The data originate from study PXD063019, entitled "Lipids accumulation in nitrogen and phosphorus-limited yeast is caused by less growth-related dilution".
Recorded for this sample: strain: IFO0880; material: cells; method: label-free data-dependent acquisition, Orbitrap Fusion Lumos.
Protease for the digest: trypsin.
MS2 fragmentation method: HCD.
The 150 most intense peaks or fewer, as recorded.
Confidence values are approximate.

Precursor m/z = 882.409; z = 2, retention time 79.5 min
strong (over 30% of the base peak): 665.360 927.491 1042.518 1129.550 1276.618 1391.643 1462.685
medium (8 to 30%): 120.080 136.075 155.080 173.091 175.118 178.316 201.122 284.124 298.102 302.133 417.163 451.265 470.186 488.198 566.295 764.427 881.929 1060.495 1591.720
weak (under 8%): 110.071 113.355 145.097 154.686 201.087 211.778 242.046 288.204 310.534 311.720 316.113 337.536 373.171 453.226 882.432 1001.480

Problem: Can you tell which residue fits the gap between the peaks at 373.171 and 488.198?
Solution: Taking the difference yields 115.027, in agreement with aspartate (D), residue mass 115.027.

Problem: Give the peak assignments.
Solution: [(175.118, "y1 +R"), (288.204, "y2 +I"), (451.265, "y3 +Y"), (566.295, "y4 +D"), (665.360, "y5 +V"), (764.427, "y6 +V"), (927.491, "y7 +Y"), (1042.518, "y8 +D"), (1129.550, "y9 +S"), (1276.618, "y10 +F"), (1391.643, "y11 +D"), (1462.685, "y12 +A"), (1591.720, "y13 +E"), (173.091, "b2 +AT"), (302.133, "b3 +E"), (373.171, "b4 +A"), (488.198, "b5 +D"), (155.080, "b2-H2O"), (284.124, "b3-H2O"), (470.186, "b5-H2O"), (145.097, "a2"), (201.087, "int. EA"), (298.102, "int. EAD-H2O"), (316.113, "int. EAD"), (417.163, "int. TEAD"), (120.080, "immonium F"), (136.075, "immonium Y")]

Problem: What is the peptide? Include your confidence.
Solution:
1) ATEADFSDYVVDYIR	0.99